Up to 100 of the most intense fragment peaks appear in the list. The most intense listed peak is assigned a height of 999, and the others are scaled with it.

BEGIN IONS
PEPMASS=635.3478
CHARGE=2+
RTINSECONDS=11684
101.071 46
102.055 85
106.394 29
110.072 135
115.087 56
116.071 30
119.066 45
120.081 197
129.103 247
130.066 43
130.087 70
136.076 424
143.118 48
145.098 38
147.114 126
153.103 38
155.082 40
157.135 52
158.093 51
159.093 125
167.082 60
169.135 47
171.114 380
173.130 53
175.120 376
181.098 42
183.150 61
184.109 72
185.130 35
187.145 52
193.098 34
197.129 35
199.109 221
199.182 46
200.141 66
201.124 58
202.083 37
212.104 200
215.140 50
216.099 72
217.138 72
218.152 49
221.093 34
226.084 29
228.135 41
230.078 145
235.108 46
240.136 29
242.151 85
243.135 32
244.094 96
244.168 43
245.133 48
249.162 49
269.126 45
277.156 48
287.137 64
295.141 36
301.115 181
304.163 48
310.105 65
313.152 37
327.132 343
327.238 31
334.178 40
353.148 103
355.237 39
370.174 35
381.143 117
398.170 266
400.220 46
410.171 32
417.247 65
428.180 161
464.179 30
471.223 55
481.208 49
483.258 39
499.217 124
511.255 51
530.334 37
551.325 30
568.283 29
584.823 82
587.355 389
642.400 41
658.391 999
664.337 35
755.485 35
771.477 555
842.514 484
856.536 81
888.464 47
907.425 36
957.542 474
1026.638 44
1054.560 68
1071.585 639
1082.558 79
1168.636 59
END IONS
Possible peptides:
1) TPNDAIAGLIER	99%
PTMs: none
Calculated monoisotopic mass: 1268.6725 Da
Precursor mass error: +6.8 ppm
Share of listed intensity explained: 65%
Identified fragments: 102.06 imm. E, 157.14 internal AI-CO, 158.09 y1-NH3+, 171.11 a2+, 175.12 y1+, 181.10 b2-H2O+, 184.11 internal PN-CO, 185.13 internal AI, 199.11 b2+, 202.08 internal ND-CO, 212.10 internal PN, 215.14 internal IE-CO, 230.08 internal ND, 242.15 internal IAG, 243.14 internal IE, 287.14 y2-NH3+, 295.14 b3-H2O+, 301.12 internal NDA, 304.16 y2+, 313.15 b3+, 327.13 internal PND, 355.24 internal IAGL, 398.17 internal PNDA, 400.22 y3-NH3+, 410.17 b4-H2O+, 417.25 y3+, 428.18 b4+, 471.22 a5+, 481.21 b5-H2O+, 499.22 b5+, 511.26 internal PNDAI, 530.33 y4+, 584.82 y11++, 587.36 y5+, 658.39 y6+, 771.48 y7+, 842.51 y8+, 957.54 y9+, 1054.56 y10-NH3+, 1071.59 y10+, 1168.64 y11+

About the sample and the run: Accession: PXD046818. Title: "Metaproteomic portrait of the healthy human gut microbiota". The sample: organism: human gut metagenome; material: feces; clinical group: healthy. Protease used: trypsin. Mass spectrometer orbitrap, fragmentation HCD.